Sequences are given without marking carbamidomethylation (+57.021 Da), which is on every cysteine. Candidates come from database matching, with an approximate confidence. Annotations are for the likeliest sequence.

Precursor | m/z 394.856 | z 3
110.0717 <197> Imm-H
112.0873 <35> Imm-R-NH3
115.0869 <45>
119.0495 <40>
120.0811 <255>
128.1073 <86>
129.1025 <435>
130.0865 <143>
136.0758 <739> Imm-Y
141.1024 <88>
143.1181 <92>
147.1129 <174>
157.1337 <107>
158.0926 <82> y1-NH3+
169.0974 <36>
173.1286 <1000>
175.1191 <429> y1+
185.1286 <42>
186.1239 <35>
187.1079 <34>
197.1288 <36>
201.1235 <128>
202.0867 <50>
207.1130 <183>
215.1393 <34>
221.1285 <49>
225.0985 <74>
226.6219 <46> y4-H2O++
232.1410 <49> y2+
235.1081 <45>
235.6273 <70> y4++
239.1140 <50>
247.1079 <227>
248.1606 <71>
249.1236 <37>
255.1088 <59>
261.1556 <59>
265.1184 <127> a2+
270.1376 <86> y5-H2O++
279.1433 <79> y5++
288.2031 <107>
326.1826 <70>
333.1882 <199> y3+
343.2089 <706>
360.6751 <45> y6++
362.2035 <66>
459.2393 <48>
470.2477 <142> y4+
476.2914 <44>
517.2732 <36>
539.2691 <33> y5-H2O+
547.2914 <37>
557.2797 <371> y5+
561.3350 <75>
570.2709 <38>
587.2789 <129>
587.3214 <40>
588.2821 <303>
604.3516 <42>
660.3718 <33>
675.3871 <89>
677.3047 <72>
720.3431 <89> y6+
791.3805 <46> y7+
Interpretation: EYVAYSHTGR (confidence 99%)
Chemical formula: C52H75N15O17
Share of listed intensity explained: 34%
Protein match: Endoplasmic reticulum-Golgi intermediate compartment protein 1 (Ergic1, Q9DC16)
Protein positions: 215-224
Protein's organism: Mus musculus
Order not shown by the fragments: E1-V3

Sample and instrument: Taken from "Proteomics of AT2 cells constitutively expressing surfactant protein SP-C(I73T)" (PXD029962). The sample is from Mus musculus. Conditions of this sample: strain: C57BL/6J; material: isolated lung alveolar type 2 cells; genotype: Sftpc I73T knock-in (I73T/CreERT). enzyme=trypsin. Setup: Q Exactive HF, HCD.